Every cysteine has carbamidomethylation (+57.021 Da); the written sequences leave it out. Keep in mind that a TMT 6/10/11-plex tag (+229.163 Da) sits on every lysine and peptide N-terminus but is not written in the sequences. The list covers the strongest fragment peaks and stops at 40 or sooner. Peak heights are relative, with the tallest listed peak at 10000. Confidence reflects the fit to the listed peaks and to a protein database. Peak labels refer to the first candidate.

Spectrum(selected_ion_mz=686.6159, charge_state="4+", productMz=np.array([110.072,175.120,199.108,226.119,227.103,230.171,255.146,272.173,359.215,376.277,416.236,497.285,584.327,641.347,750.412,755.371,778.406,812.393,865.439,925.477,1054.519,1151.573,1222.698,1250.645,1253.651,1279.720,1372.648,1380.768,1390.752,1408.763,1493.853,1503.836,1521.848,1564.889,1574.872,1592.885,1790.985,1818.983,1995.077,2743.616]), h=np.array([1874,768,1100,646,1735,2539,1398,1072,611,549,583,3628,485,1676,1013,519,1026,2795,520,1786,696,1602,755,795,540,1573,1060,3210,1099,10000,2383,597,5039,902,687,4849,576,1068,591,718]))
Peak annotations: 1408.76 -> b10; 1521.85 -> b11; 1592.89 -> b12; 497.29 -> y4; 1380.77 -> a10; 812.39 -> y7; 230.17 -> tag ion; 1493.85 -> a11; 110.07 -> Imm-H; 925.48 -> y8; 227.10 -> internal PE; 641.35 -> b5; 1151.57 -> y10; 1279.72 -> b9; 255.15 -> y2-NH3; 199.11 -> internal PE-CO; 1390.75 -> b10-H2O; 272.17 -> y2; 1818.98 -> b14; 778.41 -> b6; 750.41 -> a6; 1564.89 -> a12; 175.12 -> y1; 1222.70 -> b8; 1054.52 -> y9; 1574.87 -> b12-H2O; 226.12 -> internal PQ; 359.22 -> b1; 1503.84 -> b11-H2O; 416.24 -> b2; 1790.99 -> a14; 865.44 -> b7; 755.37 -> y6; 584.33 -> b4
Leading candidate: EGPAGHSKGELAPELGEEPQPR (very strong)
Modifications: only the fixed ones; Mass error: +0.1 ppm; Intensity explained: 93%; Protein match: DNA polymerase delta subunit 4 (POLD4, Q9HCU8); Position in protein: 18-39; Residues whose order the peaks leave open: P3-A4, P19-Q20

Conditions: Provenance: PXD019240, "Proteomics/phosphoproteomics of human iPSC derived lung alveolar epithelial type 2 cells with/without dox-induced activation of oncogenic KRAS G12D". The material is from Homo sapiens. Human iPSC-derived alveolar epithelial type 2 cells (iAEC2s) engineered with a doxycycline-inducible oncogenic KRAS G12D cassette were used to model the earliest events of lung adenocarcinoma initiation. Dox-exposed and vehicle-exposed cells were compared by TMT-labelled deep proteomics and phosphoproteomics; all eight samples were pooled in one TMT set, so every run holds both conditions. Protease: trypsin. MS/MS acquired on Q Exactive HF-X. Processing: isotope clusters collapsed and converted to charge 1; other peaks left as measured.